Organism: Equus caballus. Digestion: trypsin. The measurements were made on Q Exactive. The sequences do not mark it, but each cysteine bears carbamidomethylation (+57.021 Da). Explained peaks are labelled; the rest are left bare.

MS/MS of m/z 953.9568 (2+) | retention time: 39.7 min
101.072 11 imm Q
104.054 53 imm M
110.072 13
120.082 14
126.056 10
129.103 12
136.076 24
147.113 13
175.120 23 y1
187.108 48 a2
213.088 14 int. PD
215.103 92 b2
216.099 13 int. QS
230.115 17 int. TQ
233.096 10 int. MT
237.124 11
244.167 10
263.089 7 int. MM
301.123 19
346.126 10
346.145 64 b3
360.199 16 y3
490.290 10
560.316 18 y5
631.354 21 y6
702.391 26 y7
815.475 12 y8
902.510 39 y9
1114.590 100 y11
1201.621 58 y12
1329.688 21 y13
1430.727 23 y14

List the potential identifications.
DVMMTQSPDSLAASLGQR
Estimated probability: 99%
Close rivals: none found

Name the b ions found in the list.
b2 and b3.